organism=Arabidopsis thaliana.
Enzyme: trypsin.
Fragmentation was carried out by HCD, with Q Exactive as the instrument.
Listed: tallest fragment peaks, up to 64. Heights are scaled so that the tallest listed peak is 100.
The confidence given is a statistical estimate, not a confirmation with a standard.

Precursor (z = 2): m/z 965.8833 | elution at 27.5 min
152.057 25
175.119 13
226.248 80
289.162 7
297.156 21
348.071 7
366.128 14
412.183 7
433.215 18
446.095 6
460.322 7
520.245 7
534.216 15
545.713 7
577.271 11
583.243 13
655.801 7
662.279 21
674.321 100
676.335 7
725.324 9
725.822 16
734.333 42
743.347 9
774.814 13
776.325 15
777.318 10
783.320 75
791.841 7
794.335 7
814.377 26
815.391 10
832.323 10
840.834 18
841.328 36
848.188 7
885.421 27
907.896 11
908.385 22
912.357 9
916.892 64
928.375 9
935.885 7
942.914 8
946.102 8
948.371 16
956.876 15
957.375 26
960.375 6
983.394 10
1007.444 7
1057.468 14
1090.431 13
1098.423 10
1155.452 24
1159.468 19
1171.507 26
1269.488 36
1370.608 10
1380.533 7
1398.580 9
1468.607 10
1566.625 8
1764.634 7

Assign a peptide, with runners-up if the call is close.
YSDPAQNGDAAS[Phospho]PGSGSNR [99%]

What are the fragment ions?
y1 at 175.119 | y2 at 289.162 | y4 at 433.215 | y5 at 520.245 | y6 at 577.271 | y7 at 674.321 | y8 at 841.328 | y9 at 912.357 | y10 at 983.394 | y11 at 1098.423 | y12 at 1155.452 | y13 at 1269.488 | y16++ at 783.320 | y17++ at 840.834 | b3 at 366.128 | b5 at 534.216 | b6 at 662.279 | b7 at 776.325 | b9 at 948.371 | y8-H3PO4 at 743.347 | y9-H3PO4 at 814.377 | y10-H3PO4 at 885.421 | y12-H3PO4 at 1057.468 | y13-H3PO4 at 1171.507 | y14-NH3 at 1380.533 | y15-H3PO4 at 1370.608 | y16-H3PO4++ at 734.333 | y16-NH3++ at 774.814 | y17-H3PO4++ at 791.841 | y17-NH3++ at 832.323 | b12-H3PO4 at 1159.468 | p-H3PO4++ at 916.892 | p-H2O++ at 956.876 | p-NH3++ at 957.375 | int(PAQ) at 297.156 | int(DPAQ) at 412.183 | int(PAQNGD) at 583.243